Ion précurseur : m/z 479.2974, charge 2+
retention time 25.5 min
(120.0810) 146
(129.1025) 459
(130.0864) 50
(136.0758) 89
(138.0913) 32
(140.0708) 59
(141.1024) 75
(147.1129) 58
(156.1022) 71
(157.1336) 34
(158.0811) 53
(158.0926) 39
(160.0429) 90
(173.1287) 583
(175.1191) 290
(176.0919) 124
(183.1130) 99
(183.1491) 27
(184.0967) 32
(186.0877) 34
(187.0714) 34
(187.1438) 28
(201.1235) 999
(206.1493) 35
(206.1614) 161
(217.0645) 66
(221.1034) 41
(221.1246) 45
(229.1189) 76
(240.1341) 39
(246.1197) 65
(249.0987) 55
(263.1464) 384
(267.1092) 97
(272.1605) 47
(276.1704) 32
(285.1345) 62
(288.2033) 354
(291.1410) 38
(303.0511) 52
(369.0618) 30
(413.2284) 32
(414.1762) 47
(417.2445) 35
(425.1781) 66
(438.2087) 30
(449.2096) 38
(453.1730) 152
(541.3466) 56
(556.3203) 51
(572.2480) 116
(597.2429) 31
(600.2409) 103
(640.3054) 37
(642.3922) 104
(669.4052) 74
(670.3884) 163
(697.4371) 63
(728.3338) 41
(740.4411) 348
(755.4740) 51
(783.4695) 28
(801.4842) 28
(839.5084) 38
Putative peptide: TVALREIR
How sure: 98%
Mods: none
Molecular formula: C41H76N14O12
Theoretical neutral mass: 956.5767 Da
Mass error: +3.7 ppm
Precursor neutral mass: 956.580 Da
Cleavage: one end was not made by the enzyme
Residues whose order the peaks leave open: T1-V2, L4-R5
Ions assigned: 175.1191 is y1 | 288.2033 is y2 | 417.2445 is y3 | 201.1235 is b2 | 272.1605 is b3 | 541.3466 is b5 | 670.3884 is b6 | 783.4695 is b7 | 158.0926 is y1-NH3 | 556.3203 is y4-NH3 | 669.4052 is y5-NH3 | 740.4411 is y6-NH3 | 839.5084 is y7-NH3 | 183.1130 is b2-H2O | 173.1287 is a2 | 642.3922 is a6 | 755.4740 is a7

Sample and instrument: The sample was obtained from Homo sapiens. Sample details: material: organoid conditioned medium; treatment: forskolin; dose: 10 µM; time: 24 h secretion after 5 days differentiation; extract: 10 kDa filtrate, endogenous peptides. The peptides come from proteins digested with trypsin. The fragmentation method was HCD, and the measurements were made on Q Exactive HF.